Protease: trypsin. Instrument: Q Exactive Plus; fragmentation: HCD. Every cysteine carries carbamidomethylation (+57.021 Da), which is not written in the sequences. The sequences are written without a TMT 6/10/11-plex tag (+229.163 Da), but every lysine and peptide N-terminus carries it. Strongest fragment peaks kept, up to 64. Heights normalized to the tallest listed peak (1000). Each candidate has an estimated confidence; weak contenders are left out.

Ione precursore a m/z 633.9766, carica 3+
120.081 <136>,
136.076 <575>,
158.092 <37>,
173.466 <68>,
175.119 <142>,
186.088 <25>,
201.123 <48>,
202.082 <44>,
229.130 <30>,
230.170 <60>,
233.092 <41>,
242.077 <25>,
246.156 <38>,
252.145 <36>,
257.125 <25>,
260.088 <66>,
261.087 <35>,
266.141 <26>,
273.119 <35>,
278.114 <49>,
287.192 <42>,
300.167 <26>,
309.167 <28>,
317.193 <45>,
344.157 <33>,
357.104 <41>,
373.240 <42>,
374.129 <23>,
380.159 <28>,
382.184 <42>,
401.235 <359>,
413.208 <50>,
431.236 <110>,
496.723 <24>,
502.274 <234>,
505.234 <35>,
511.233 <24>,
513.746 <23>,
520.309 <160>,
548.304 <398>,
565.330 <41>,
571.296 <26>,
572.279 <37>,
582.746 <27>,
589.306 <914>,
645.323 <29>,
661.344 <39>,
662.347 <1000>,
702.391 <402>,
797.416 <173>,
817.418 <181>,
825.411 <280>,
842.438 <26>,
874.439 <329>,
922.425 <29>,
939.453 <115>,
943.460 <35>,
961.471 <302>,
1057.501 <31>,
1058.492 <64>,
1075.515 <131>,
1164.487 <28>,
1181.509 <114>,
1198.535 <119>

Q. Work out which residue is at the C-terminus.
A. Residue: arginine (R).

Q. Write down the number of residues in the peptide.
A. 16 residues.

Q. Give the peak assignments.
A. y1 +R = 175.119, y2 +A = 246.156, y3 +A = 317.193, y4 +N = 431.236, y5 +A = 502.274, y6 +S = 589.306, y7 +I = 702.391, y8 +D = 817.418, y9 +G = 874.439, y10 +S = 961.471, y11 +N = 1075.515, b1 +G = 287.192, b2 +N = 401.235, b3 +F = 548.304, b4 +N = 662.347, b5 +Y = 825.411, b6 +N = 939.453, b9 +SGD = 1198.535, y1-NH3 = 158.092, y2-NH3 = 229.130, y3-NH3 = 300.167, y6-H2O = 571.296, y6-NH3 = 572.279, y10-H2O = 943.460, y11-H2O = 1057.501, y11-NH3 = 1058.492, b4-NH3 = 645.323, b6-NH3 = 922.425, b9-NH3 = 1181.509, a2 = 373.240, a3 = 520.309, a5 = 797.416, AN internal = 186.088, IS internal = 201.123, NS internal = 202.082, SGD-H2O internal = 242.077, ANA internal = 257.125, SGD internal = 260.088, SAN internal = 273.119, NY internal = 278.114, SANA internal = 344.157, NSGD internal = 374.129, imm. F = 120.081, imm. Y = 136.076, cleaved tag = 230.170

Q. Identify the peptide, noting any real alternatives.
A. GNFNYNSGDISANAAR 0.99

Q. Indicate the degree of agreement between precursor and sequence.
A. Error in ppm: +0.3 (calculated m/z 633.9764).

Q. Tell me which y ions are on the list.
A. y1, y2, y3, y4, y5, y6, y7, y8, y9, y10 and y11.

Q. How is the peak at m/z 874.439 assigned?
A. m/z: 874.439 | Ion: y9 | Description: the last 9 residues (GDISANAAR), charge 1+

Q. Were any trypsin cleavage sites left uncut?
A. None.